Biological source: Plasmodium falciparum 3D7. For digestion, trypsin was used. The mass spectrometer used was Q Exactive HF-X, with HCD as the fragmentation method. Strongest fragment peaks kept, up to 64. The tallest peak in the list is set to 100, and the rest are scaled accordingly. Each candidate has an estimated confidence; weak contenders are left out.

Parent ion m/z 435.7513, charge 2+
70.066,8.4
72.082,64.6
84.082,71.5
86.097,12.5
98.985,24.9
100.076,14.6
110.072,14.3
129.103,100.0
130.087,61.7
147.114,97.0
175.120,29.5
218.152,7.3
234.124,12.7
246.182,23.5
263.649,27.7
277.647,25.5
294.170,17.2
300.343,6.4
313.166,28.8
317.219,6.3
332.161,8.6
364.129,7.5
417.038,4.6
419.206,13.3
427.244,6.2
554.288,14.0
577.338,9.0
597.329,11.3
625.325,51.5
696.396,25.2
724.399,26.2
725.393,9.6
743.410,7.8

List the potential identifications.
RHPYAVK (confidence 98%)

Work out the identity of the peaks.
70.066 → immonium P
72.082 → immonium V
84.082 → immonium K-NH3
110.072 → immonium H
129.103 → y1-H2O
130.087 → y1-NH3
147.114 → y1
246.182 → y2
277.647 → b4++
294.170 → b2
313.166 → b5++
317.219 → y3
332.161 → internal PYA
427.244 → precursor-NH3++
554.288 → b4
577.338 → y5
597.329 → a5
625.325 → b5
696.396 → a6
724.399 → b6

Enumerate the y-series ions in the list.
y1, y2, y3 and y5.

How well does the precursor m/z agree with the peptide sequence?
With a calculated m/z of 435.7509, the error comes to +1.0 ppm.

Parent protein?
Large ribosomal subunit protein uL4 (PF3D7_0507100, Q8I431), residues 49 to 55.